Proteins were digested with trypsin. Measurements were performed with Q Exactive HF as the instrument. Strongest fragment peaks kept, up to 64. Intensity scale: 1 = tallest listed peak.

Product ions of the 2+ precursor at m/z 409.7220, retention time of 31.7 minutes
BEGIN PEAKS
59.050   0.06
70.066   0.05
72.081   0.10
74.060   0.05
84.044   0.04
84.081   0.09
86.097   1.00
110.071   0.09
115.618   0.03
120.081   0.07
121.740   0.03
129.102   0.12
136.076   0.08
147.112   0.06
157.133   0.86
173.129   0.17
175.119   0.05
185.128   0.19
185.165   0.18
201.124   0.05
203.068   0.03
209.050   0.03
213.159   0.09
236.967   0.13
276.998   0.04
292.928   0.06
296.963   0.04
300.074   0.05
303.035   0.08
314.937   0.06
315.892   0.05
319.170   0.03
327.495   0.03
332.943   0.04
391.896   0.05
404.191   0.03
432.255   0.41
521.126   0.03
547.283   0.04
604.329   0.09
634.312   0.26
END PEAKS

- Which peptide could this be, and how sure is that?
  AISDIRGS
Estimated probability: 98%
Competing matches: nothing close

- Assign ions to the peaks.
  319.170 -> y3, 432.255 -> y4, 547.283 -> y5, 634.312 -> y6, 185.128 -> b2, 157.133 -> a2, 173.129 -> internal-IS-CO, 201.124 -> internal-IS, 86.097 -> imm. L/I

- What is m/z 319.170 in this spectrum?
  The peak at m/z 319.170 comes from y3, that is, the last 3 residues (RGS), charge 1+.

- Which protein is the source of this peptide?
  Ribulose-phosphate 3-epimerase (rpe, A0ABN3Z9S5), residues 209 to 216.